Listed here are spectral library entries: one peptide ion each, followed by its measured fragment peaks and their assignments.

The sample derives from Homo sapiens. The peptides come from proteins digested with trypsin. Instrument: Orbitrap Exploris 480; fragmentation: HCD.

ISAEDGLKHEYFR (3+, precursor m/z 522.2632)
120.081 13 immonium F
125.108 2
129.090 2
129.102 43
130.086 3
131.081 20 int(SA-CO)
136.076 12 immonium Y
143.118 4
147.113 5
155.081 2
155.119 2
158.092 2 y1-NH3+
159.076 18 int(SA)
161.092 2
173.093 7 int(AE-CO)
173.128 35 a2+
175.119 22 y1+
181.098 2
183.113 12 b2-H2O+
185.165 2
201.087 7 int(AE)
201.123 21 b2+
204.134 2
227.067 3 int(ED-H2O)
228.469 14
231.125 5
242.186 3 int(LK)
245.077 4 int(ED)
254.150 5 b3-H2O+
267.108 2 int(HE)
273.135 2
284.090 2
286.139 2 int(DGL)
288.119 5 int(SAE)
299.139 2 y4-NH3++
300.063 3
301.061 3
301.129 7
302.098 4 int(EDG)
303.175 2
305.162 2 y2-NH3+
316.114 3 int(AED)
322.187 7 y2+
369.177 2
373.132 5 int(AEDG)
376.179 12 y5++
403.145 4 int(SAED)
440.218 8
442.156 4
458.222 6
460.167 5
485.250 19 y3+
496.770 2 y7++
508.257 2
516.771 2 y8-NH3++
525.279 37 y8++
545.250 6
555.238 3 b6-H2O+
573.255 3 b6+
574.278 3 y9-NH3++
582.792 28 y9++
589.802 2
601.315 2
612.311 3
614.292 29 y4+
629.796 2
638.307 14 y10-H2O++
638.810 14 y10-H2O++ iso1
644.315 2
647.313 23 y10++
650.369 3
653.335 2
662.327 2
665.323 2
673.831 2 y11-H2O++
674.328 5
674.821 2
675.866 2
682.832 51 y11++
708.833 4
717.347 15 y12-H2O++
726.348 100 y12++
731.352 3
733.358 4
734.339 4
737.399 2
742.484 3
751.351 83 y5+
814.401 2
820.390 7
879.445 37 y6+
967.447 3
992.533 6 y7+
1049.550 13 y8+
1164.579 12 y9+
1166.598 3
1172.274 2
1277.580 3
1293.620 5 y10+
1294.631 5 y10+ iso1
How sure: firm

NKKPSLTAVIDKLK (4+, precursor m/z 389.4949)
120.081 64
129.067 6
129.102 100 y1-H2O+
129.114 6
130.087 20 y1-NH3+
136.076 34
138.067 6
140.071 18
141.102 9
143.118 40
145.097 22
147.113 29 y1+
157.133 23
158.093 7
159.091 8
171.113 6
173.092 19
173.129 6
175.119 67
177.103 9
183.112 7
185.092 12
185.165 7
187.145 6
193.138 10
197.128 10
199.181 9
201.124 8
207.112 19
209.094 7
215.139 17
221.129 16
223.063 21
223.155 13
226.119 18 b2-NH3+
228.458 47
228.490 16
244.131 17
249.125 10
250.156 7
251.150 29
260.198 23 y2+
274.188 7
288.203 9
289.151 19
298.178 6
299.061 6
308.705 7 y5++
317.881 6
319.112 7
322.186 11
339.200 9
339.676 13
341.714 10
355.069 10
357.215 13
360.200 6
364.236 7
365.217 8
368.719 8
369.220 8
371.235 8 b3+
374.215 6
396.214 9
397.254 14
402.240 6
403.228 6
406.752 12
412.246 6
420.751 13 b8++
435.273 6 y8-H2O++
440.237 23
444.286 6 y8++
452.753 6
464.212 8
466.198 8
470.290 8 b9++
485.303 6 y4-H2O+
501.768 6
503.320 45 y4+
510.338 16
535.250 7
536.327 7
537.321 6 b5-H2O+
577.295 9
581.374 12
612.331 7
616.400 34 y5+
632.372 6
676.292 6
678.343 15
682.426 22
715.474 8 y6+
721.322 6
726.450 6
729.426 8
736.437 14
791.429 6
840.494 10 b8+
1172.104 8
How sure: firm

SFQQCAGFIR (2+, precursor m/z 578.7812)
120.081 54 immonium F
129.066 18
129.102 28
130.087 9
136.076 66
143.082 8
146.060 6
146.092 5
147.113 11
148.076 8
158.092 8 y1-NH3+
159.092 9
161.092 6
162.092 6
166.062 5
171.077 7
171.149 37
172.108 5
173.129 15
175.119 37 y1+
185.165 6
187.145 10
189.086 7
197.130 5
199.144 25
201.124 9
207.113 100 a2+
209.104 7
212.103 6
222.095 29
228.484 5
232.141 11
235.107 18 b2+
239.115 7
240.098 19
266.125 6
267.116 58
269.113 7
271.178 5 y2-NH3+
276.135 7 int(AGF)
285.133 5
288.082 6
288.203 8 y2+
295.114 6
301.129 18
343.106 7
363.168 4 b3+
372.165 11
379.208 11
423.211 6
435.276 5 y3+
444.212 7
450.247 20
452.726 30
471.159 5
492.295 24 y4+
510.264 5
512.222 7
527.275 18
530.230 5
538.268 7
563.330 23 y5+
570.281 5
574.333 12
583.259 5
587.306 21
595.310 7
596.355 6
597.311 6
601.272 7
604.314 28
614.324 5
632.309 5
666.339 61 y6+
685.360 5
689.358 7
730.317 8
734.375 18
735.379 21
743.424 8
744.388 6
776.387 7
777.374 15 y7-NH3+
794.397 64 y7+
796.391 5
845.411 7
846.414 8
859.471 9
862.432 20
863.434 27
888.399 5
891.447 7
905.428 25 y8-NH3+
916.485 27
922.456 44 y8+
957.525 6
962.497 5
1018.522 8
1019.521 9
1134.558 7
How sure: firm

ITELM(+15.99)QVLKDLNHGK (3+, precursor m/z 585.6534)
120.081 100
129.066 28
129.102 73 y1-H2O+
130.065 20
130.086 16 y1-NH3+
136.076 82
142.123 26
143.118 11
147.113 35 y1+
149.074 10
157.134 21
159.092 30
173.128 20
175.088 18
175.119 60
185.091 9
185.164 11
187.108 11 y2-NH3+
187.144 75 a2+
197.129 25 b2-H2O+
199.181 22
200.140 13
201.124 19
203.103 10
204.135 25 y2+
212.103 18
215.139 38 b2+
216.098 11
225.098 23
227.176 9
228.135 9
228.450 14
228.481 56
231.097 24
234.124 38
239.114 13
240.097 19
240.133 12
260.108 10
272.172 10
276.102 9
288.204 19
294.183 20
301.152 13
326.173 11 b3-H2O+
341.194 22 y3+
344.181 14 b3+
368.192 16
432.257 9
455.234 15 y4+
512.251 9
553.825 8
558.310 9
562.312 9
568.323 16 y5+
581.302 8
587.383 32
594.321 27 b10++
618.342 13
623.327 13
632.329 11
643.302 10
646.314 9
649.846 14 y11++
655.350 13
663.340 20
665.861 9
674.390 21 y12-CH4SO++
682.382 10
683.352 28 y6+
684.342 11
693.394 18
706.387 24 y12++
730.400 18
738.911 23 y13-CH4SO++
739.403 22
746.380 10
747.394 9
756.388 9
758.423 10
761.900 14 y13-H2O++
770.903 19 y13++
771.414 18
776.399 13 b13++
781.420 9
789.432 39 y14-CH4SO++
804.930 10 b14++
810.423 12
811.439 21 y7+
821.438 67 y14++
908.475 15
911.464 28
913.478 16
924.529 43 y8+
1021.569 9
1023.577 21 y9+
1108.580 11
1151.640 10 y10+
1152.653 11 y10+ iso1
1172.097 10
How sure: firm

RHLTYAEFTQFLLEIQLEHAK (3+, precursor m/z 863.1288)
120.081 57 immonium F
129.102 7 y1-H2O+
136.076 8 immonium Y
147.113 3 y1+
159.092 5
175.119 15
183.150 11
185.165 5
186.088 9
189.070 10
211.144 7
215.139 3
228.135 11
230.114 4
231.098 7
243.135 4
249.124 5
288.135 7
299.172 5 y5++
306.145 4
312.186 5
336.139 8
341.220 7
344.183 5
355.209 7 y3+
360.155 4
399.211 9
417.175 5
419.174 6
435.186 4
436.227 6 b7++
484.255 4 y4+
509.759 4 b8++
512.297 6
539.289 4
548.203 6
551.277 9 b9-H2O++
560.289 6 b9++
566.227 6
597.342 4 y5+
604.308 5
615.306 9 b10-H2O++
616.284 4
624.312 10 b10++
634.285 3
643.337 6
650.367 3
651.324 5
661.302 6
688.373 3
697.847 9 b11++
714.373 15
725.393 6 y6+
742.400 4 b6+
771.875 4
779.406 5
800.389 10
827.446 6
838.479 7 y7+
841.425 4
842.412 4
845.369 4
850.914 20
871.442 13 b7+
907.455 9
934.498 3
937.971 4
938.473 6
946.976 10
955.527 15
955.982 100
967.524 12 y8+
981.485 10
1012.525 15
1018.509 9 b8+
1070.544 16
1071.564 10
1077.053 4
1080.605 13 y9+
1094.566 3
1101.547 4 b9-H2O+
1119.554 6 b9+
1127.576 7
1128.062 6
1158.626 9
1191.621 25
1193.688 7 y10+
1197.589 4
1207.603 19
1247.614 8 b10+
1287.665 12
1340.768 5 y11+
1354.669 9
1386.733 5
1394.682 3 b11+
1455.714 6
1499.824 4
1542.750 3
1599.776 8
1700.820 5
How sure: firm